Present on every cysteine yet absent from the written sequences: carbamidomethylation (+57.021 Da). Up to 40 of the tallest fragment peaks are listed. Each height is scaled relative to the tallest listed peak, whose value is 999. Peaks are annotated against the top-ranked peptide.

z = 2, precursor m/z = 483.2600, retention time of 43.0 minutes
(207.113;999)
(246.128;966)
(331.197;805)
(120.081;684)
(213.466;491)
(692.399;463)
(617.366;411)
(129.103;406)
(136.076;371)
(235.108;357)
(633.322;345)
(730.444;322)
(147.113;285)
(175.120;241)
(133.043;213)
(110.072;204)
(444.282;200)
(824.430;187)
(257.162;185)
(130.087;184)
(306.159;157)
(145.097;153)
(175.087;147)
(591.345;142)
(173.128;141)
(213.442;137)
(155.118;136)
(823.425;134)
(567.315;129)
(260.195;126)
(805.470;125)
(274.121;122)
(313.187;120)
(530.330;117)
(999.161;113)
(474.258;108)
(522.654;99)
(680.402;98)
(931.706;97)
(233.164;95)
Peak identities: 147.113 y1; 331.197 y3; 444.282 y4; 591.345 y5; 692.399 y6; 805.470 y7; 274.121 b2; 129.103 y1-H2O; 130.087 y1-NH3; 313.187 y3-H2O; 133.043 a1; 246.128 a2; 474.258 precursor-H2O^2+; 120.081 immonium F
Match: CLTFLPSK [very strong, 99%]
Modified residues: only the fixed ones
Molecular formula: C44H72N10O12S
Error: +0.3 ppm
Intensity explained: 45%
Bonds covered: 6 of 7
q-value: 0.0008
From protein: TBC domain-containing protein kinase-like protein isoform X1 (tbck, A0AC58JFP5)
Position in protein: 253-260
Order not fixed by the main ion series: P6-S7

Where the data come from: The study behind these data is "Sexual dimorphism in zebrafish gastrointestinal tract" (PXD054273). The biological source of the sample is Danio rerio. The sample: material: gastrointestinal tract. Digestion: trypsin. Tandem mass spectra were obtained on Q Exactive HF by means of HCD fragmentation.